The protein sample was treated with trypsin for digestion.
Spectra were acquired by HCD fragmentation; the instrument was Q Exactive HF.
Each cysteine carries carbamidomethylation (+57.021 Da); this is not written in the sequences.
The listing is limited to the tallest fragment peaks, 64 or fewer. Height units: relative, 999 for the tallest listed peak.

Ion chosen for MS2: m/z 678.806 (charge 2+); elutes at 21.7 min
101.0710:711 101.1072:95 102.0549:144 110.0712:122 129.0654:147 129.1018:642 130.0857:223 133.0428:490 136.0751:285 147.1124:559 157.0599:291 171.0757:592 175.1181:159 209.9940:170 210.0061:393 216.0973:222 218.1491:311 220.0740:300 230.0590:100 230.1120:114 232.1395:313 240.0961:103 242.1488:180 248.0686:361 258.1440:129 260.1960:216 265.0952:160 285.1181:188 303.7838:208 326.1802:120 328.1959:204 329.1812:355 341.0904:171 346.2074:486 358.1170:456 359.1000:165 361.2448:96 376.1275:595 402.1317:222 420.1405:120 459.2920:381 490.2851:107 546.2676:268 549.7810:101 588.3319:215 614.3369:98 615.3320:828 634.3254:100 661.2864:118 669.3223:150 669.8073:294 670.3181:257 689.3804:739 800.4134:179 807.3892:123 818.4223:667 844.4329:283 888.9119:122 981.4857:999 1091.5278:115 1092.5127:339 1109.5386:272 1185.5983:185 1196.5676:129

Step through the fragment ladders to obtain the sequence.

Precursor at m/z 678.806 and 2+, hence neutral mass 1355.597 Da.

The y ions, taken from the C-terminus, build up from water plus a proton (19.018):
y1 147.1124: +128.0946 = K
y2 218.1491: +71.0367 = A
y3 346.2074: +128.0583 = Q
y4 459.2920: +113.0846 = L/I
y5 588.3319: +129.0399 = E
y6 689.3804: +101.0485 = T
y7 818.4223: +129.0419 = E
y8 981.4857: +163.0634 = Y
y9 1109.5386: +128.0529 = Q
y10 1196.5676: +87.0290 = S
Last y ion to whole peptide (MH+): 160.04 = C(+57.02)

Take a proton (1.007) as the start and read the b series from the N-terminus:
b2 248.0686: +247.0613 = maybe C(+57.02) + S; order not shown
b3 376.1275: +128.0589 = Q

Calculated mass 1355.603 Da; matched peptide CSQYETEIQAK. The ladders do not distinguish L from I.

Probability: 99%
Fragment matches: y1 (147.1124); y2 (218.1491); y3 (346.2074); y4 (459.2920); y5 (588.3319); y6 (689.3804); y7 (818.4223); y8 (981.4857); y9 (1109.5386); y10 (1196.5676); b2 (248.0686); b3 (376.1275); y1-H2O (129.1018); y1-NH3 (130.0857); y3-H2O (328.1959); y3-NH3 (329.1812); y7-H2O (800.4134); y9-H2O (1091.5278); y9-NH3 (1092.5127); y9-H2O++ (546.2676); b2-H2O (230.0590); b3-H2O (358.1170); b3-NH3 (359.1000); a1 (133.0428); a2 (220.0740); precursor-H2O++ (669.8073); internal SQ (216.0973); internal IQ (242.1488); imm. Q (101.0710); imm. K (101.1072); imm. E (102.0549); imm. Y (136.0751)